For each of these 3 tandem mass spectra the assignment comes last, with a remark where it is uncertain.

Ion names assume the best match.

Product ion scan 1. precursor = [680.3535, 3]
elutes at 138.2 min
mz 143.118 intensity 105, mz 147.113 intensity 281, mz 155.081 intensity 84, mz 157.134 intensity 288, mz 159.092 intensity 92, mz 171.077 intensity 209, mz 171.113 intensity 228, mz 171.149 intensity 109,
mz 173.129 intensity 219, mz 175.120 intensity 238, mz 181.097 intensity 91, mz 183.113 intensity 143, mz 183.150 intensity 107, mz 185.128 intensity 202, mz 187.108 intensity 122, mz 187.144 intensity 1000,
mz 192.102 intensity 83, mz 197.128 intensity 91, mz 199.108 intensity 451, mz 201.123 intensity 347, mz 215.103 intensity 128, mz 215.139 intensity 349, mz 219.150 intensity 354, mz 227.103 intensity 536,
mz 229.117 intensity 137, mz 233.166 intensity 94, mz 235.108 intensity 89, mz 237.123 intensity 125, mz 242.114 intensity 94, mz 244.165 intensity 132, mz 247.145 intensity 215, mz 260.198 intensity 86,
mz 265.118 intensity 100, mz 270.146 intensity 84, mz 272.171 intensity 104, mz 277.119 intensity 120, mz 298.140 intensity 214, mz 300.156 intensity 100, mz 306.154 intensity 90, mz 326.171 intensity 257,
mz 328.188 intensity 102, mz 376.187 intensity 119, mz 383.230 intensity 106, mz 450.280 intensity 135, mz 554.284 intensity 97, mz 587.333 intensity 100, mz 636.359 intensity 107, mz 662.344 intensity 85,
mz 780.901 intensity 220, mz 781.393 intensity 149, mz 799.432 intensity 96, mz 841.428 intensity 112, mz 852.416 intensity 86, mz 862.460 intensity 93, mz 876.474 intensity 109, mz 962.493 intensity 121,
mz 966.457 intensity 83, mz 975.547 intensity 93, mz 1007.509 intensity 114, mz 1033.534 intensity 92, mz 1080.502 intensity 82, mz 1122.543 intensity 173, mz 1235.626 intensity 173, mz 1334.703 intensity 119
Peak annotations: 187.144 a2, 215.139 b2, 147.113 y1, 326.171 int PEV, 780.901 y13++, 1235.626 y10, 1122.543 y9, 1334.703 y11, 1007.509 y8, 876.474 y7, 328.188 int VLD, 554.284 int PEVLD, 197.128 b2-H2O
Candidates:
#1 TLYTPEVLDMTTEELRK (high, 99%)
Error: +4.6 ppm; Matched intensity: 29%; Backbone bonds with an ion: 8 of 16; Source protein: Large ribosomal subunit protein uL10 (rplp-0, Q93572); Protein's organism: Caenorhabditis elegans; Peptide ends: one end was not made by the enzyme

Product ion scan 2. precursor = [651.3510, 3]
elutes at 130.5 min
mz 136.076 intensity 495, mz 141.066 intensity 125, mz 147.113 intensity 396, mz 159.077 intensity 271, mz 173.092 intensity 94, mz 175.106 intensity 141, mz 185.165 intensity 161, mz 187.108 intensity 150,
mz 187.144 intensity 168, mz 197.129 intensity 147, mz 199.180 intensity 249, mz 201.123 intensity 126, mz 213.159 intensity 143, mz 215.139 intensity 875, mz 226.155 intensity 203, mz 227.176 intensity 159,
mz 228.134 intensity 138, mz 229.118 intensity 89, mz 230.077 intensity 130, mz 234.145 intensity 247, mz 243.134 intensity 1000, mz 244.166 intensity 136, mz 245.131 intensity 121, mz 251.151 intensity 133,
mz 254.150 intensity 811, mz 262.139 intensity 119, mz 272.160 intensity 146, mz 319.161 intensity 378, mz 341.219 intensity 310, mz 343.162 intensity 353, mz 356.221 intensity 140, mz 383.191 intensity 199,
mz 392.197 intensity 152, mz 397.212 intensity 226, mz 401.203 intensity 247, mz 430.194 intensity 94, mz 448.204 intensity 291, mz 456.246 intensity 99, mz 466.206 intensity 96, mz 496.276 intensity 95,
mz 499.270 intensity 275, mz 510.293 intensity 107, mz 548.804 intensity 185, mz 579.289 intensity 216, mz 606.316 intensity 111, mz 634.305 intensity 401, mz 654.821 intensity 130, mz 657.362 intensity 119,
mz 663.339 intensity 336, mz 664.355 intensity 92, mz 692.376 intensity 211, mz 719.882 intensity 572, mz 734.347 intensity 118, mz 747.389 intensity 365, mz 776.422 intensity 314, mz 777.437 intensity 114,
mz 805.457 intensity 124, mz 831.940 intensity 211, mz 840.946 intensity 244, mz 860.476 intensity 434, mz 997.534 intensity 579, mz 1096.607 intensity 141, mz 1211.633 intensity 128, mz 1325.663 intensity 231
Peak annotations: 243.134 int IE, 215.139 int TI, 254.150 b3-H2O, 997.534 y8, 719.882 y12++, 860.476 y7, 634.305 y5, 147.113 y1, 319.161 y3, 747.389 y6, 343.162 int LND, 663.339 y11++, 776.422 y13++, 341.219 int ILN, 448.204 y4, 499.270 y8++, 159.077 b2, 199.180 int IL-CO, 401.203 b4, 840.946 y14++, 1325.663 y11, 831.940 y14-H2O++, 383.191 b4-H2O, 548.804 y9++, 187.144 int TI-CO, 227.176 int IL, 197.129 int TI-H2O, 272.160 b3, 1096.607 y9, 356.221 int IEI, 228.134 int LN, 244.166 a3, 251.151 int HL, 654.821 y11-NH3++, 230.077 int ND, 1211.633 y10, 141.066 b2-H2O, 262.139 y2, 606.316 y10++, 456.246 int ILND, 466.206 int NDVH, 496.276 b5-H2O, 430.194 y4-H2O
Candidates:
#1 GTIEILNDVHLIK[+58.0055]EGDK (medium, 75%)

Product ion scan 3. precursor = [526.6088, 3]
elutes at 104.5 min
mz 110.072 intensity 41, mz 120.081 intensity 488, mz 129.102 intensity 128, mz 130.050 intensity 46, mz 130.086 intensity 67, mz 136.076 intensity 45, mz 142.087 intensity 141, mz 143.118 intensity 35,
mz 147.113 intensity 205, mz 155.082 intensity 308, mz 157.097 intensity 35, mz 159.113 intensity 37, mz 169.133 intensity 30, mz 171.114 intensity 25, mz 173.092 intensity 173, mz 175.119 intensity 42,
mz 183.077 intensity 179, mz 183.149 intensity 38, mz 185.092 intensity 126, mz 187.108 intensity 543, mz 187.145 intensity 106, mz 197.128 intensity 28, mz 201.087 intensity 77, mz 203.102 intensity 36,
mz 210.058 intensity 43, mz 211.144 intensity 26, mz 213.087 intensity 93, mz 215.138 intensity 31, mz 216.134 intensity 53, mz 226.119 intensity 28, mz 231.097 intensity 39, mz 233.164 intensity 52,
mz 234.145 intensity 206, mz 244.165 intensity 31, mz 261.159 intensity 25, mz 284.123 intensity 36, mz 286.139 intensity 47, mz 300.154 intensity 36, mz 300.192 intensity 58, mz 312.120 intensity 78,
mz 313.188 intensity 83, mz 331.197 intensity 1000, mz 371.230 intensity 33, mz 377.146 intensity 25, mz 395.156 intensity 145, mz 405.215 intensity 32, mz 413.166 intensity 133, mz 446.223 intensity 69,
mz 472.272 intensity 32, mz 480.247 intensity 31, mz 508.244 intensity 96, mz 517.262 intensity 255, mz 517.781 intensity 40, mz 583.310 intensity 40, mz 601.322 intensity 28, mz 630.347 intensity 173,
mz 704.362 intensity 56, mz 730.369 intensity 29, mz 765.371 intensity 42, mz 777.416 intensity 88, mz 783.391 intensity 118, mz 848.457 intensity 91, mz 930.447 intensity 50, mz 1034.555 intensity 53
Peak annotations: 331.197 y3, 120.081 immonium F, 517.262 y5, 234.145 y2, 147.113 y1, 183.077 b2-H2O, 630.347 y6, 173.092 a2, 413.166 b4-H2O, 129.102 y1-H2O, 185.092 int PS, 783.391 b7-H2O, 187.145 int TI-CO, 213.087 int DP, 848.457 y8, 777.416 y7, 313.188 y3-H2O, 312.120 b3-H2O, 201.087 b2, 446.223 y4, 130.086 y1-NH3, 300.192 int IK[+58.0055], 216.134 y2-H2O, 1034.555 y9, 233.164 int FI-CO, 930.447 b8-H2O, 517.781 y9++, 231.097 int ET, 300.154 int IAD, 284.123 int ADP, 203.102 int ET-CO, 157.097 y3-H2O++, 371.230 int IK[+58.0055]A, 405.215 int K[+58.0055]AF, 215.138 int TI, 730.369 b6, 197.128 int TI-H2O, 261.159 int FI
Candidates:
#1 EAETIK[+58.0055]AFIADPSK (medium, 75%)

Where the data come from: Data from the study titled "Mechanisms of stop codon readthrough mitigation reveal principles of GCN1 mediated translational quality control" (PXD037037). Species listed for the study: Caenorhabditis elegans and Homo sapiens. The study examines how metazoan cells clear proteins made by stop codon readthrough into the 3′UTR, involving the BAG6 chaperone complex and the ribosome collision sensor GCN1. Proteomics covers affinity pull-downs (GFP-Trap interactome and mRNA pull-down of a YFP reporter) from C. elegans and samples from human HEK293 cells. Protein digestion was performed with trypsin. Instrument used: Q Exactive HF. Fragmentation used: HCD.